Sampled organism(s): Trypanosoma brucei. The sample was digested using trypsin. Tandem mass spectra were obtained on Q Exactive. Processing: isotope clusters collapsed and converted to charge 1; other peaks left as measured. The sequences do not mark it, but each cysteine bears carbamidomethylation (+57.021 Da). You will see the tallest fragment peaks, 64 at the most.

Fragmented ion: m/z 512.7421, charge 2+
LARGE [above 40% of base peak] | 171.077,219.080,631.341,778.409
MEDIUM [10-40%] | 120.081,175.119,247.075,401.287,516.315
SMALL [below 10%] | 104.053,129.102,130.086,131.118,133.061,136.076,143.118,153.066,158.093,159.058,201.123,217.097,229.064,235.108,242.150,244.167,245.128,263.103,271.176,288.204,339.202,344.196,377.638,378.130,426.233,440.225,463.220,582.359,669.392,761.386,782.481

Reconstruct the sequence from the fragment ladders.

Precursor at m/z 512.7421 and 2+, hence neutral mass 1023.470 Da.

y ions in order from the C-terminus, measured from water plus a proton (19.018):
y1 175.119: +156.101 = R
y2 288.204: +113.085 = L/I
y3 401.287: +113.083 = L/I
y4 516.315: +115.028 = D
y5 631.341: +115.026 = D
y6 778.409: +147.068 = F
From the last y ion to the whole peptide (MH+): 246.07 = a gap that fits D + M (order open)

Partial sequence: [246.07]FDDLLR. Mass does not tell L from I, so L stands for either.

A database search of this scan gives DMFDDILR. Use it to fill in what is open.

DM accounts for the 246.07 gap (calc. 246.067).
Total: 1023.470 Da calculated, 1023.470 Da from the precursor.

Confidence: 0.99
Labelled peaks: y6 778.409 | a2 219.080 | y5 631.341 | Imm-F 120.081 | y4 516.315 | y3 401.287 | y1 175.119 | b2 247.075 | int FDD 378.130 | Imm-M 104.053 | y2 288.204 | b2-H2O 229.064 | y2-NH3 271.176 | y6-NH3 761.386 | int FD 263.103 | int FD-CO 235.108 | y1-NH3 158.093